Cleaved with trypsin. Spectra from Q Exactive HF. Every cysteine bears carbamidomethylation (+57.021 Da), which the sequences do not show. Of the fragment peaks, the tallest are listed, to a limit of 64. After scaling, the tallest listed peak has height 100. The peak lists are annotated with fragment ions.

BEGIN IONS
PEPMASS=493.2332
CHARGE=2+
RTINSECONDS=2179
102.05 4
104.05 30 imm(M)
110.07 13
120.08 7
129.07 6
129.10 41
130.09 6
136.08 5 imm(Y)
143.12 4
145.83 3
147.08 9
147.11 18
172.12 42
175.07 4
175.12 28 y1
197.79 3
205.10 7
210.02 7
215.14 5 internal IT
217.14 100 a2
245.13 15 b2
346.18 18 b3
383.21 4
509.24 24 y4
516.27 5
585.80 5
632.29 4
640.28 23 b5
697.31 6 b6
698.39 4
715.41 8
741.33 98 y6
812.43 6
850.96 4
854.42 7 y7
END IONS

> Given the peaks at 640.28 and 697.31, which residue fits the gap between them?
That is a gap of 57.03, so it matches glycine (G) (residue mass 57.02).

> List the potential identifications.
MITMYGNR - 0.99

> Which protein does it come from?
Exportin-7 (XPO7, Q9UIA9), residues 805 to 812.

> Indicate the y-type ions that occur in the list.
y1, y4, y6 and y7.

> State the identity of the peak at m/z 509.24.
At m/z 509.24: y4, corresponding to the last 4 residues (YGNR), charge 1+.